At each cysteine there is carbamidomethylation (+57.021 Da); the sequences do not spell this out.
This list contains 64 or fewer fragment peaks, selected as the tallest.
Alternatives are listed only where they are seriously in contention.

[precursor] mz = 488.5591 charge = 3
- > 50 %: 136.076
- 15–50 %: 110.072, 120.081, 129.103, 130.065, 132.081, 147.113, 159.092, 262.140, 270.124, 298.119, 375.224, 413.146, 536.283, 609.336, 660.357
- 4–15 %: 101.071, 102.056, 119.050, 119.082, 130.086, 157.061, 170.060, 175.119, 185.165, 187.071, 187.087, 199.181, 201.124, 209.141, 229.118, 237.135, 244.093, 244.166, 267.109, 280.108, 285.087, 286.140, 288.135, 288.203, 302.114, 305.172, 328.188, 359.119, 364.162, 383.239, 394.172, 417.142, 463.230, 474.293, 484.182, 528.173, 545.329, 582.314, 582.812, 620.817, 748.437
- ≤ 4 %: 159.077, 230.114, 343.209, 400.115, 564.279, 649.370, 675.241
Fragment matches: 101.071 [imm(Q)], 102.056 [imm(E)], 110.072 [imm(H)], 120.081 [imm(F)], 129.103 [y1-H2O], 130.086 [y1-NH3], 136.076 [imm(Y)], 147.113 [y1], 159.092 [imm(W)], 302.114 [b2], 305.172 [y5++], 359.119 [DDQ internal], 364.162 [PEH internal], 383.239 [y3], 417.142 [b3], 463.230 [PEHV internal], 528.173 [b4-NH3], 609.336 [y5], 675.241 [b5-NH3]
Sequence: WDDQFYPEHVK
Conf.: very strong
Elemental formula: C69H90N16O20
Calculated mass: 1462.6517 Da
Mass error: +2.6 ppm
Intensity explained: 43%
Precursor neutral mass: 1462.655 Da
Stretches of unproven order: W1-D2, Q4-Y6, P7-E8, H9-V10

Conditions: Protease: trypsin. The fragmentation method was HCD.